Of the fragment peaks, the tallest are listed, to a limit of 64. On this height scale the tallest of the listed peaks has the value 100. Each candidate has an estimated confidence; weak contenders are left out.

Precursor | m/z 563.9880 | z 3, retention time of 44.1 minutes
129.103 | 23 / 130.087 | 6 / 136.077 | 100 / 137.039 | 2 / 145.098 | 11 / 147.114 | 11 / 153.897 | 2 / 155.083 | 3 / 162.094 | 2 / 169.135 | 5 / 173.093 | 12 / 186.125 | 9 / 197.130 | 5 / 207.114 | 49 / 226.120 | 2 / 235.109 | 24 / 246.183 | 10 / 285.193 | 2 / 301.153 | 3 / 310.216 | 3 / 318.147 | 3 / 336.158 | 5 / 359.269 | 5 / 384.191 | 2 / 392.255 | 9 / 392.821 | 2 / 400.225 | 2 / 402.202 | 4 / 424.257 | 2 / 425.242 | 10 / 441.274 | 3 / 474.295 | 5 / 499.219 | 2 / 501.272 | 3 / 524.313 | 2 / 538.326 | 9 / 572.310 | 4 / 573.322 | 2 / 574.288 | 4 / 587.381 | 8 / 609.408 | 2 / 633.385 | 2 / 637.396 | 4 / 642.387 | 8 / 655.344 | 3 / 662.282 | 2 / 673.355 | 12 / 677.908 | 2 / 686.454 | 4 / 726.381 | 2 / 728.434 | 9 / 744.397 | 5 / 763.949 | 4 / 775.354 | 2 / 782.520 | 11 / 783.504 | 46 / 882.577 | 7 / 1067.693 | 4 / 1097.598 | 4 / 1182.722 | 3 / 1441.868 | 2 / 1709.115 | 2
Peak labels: 147.114: y1, 246.183: y2, 359.269: y3, 474.295: y4, 587.381: y5, 686.454: y6, 783.504: y7, 392.255: y7++, 882.577: y8, 1067.693: y10, 1182.722: y11, 642.387: y12++, 677.908: y13++, 728.434: y14++, 763.949: y15++, 235.109: b2, 336.158: b3, 129.103: y1-H2O, 130.087: y1-NH3, 633.385: y12-H2O++, 318.147: b3-H2O, 662.282: b7-H2O, 207.114: a2, 145.098: internal AT-CO, 155.083: internal AT-H2O, 169.135: internal VP-CO, 173.093: internal AT, 186.125: internal GK, 197.130: internal VP, 285.193: internal GKV, 301.153: internal DGK, 310.216: internal PVI, 400.225: internal DGKV, 402.202: internal TDGK, 425.242: internal PVIN[Deamidated], 441.274: internal VIN[Deamidated]I, 538.326: internal PVIN[Deamidated]I, 637.396: internal PVIN[Deamidated]IV, 136.077: immonium Y
Candidates: {"YATATDGKVPVIN[Deamidated]IVK": 0.99}
PTMs: deamidation on N13; Chemical formula: C77H128N18O24; Bonds covered: 14 of 15; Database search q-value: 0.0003; From protein: Large ribosomal subunit protein uL15 (LOC113508582, A0A7E5X521); Organism: Trichoplusia ni; Precursor neutral mass: 1688.942 Da

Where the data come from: The specimen is from Trichoplusia ni. Experimental condition: strain: High Five cells; material: purified recombinant human UBR4/KCMF1/CALM1 complex with copurified insect proteins; extract: HisTrap affinity and size-exclusion purification. Proteolytic enzyme: trypsin. Instrument and fragmentation method: Orbitrap Exploris 480, HCD.